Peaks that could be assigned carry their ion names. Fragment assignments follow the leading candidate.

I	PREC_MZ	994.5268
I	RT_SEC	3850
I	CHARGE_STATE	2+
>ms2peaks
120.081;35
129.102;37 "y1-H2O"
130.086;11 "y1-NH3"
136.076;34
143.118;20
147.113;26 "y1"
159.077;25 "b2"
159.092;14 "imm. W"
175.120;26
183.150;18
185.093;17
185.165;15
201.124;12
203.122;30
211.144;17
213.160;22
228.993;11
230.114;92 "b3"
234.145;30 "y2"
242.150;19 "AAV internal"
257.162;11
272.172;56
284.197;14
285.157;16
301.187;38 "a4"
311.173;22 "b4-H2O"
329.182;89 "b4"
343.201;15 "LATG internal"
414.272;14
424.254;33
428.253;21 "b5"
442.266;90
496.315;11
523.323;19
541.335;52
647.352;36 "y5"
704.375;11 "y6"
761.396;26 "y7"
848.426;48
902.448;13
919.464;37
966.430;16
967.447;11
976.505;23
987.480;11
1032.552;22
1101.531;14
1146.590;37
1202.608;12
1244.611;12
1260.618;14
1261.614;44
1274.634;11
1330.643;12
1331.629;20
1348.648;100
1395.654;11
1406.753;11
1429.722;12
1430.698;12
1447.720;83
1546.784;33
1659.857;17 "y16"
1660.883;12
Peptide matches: {"SAAVVVVSDNLATGGNWISK": 0.90}
Formula: C87H142N24O29 | Theoretical neutral mass: 1987.0375 Da | Precursor mass error: +0.8 ppm | Matched intensity: 30% | Bonds covered: 9 of 19 | Measured neutral mass: 1987.039 Da

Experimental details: Sample details: organism: Metallosphaera javensis; material: whole cells; treatment: none (host monoculture). The digesting enzyme was trypsin. Mass spectrometer: Orbitrap Exploris 480. Fragmentation method: HCD.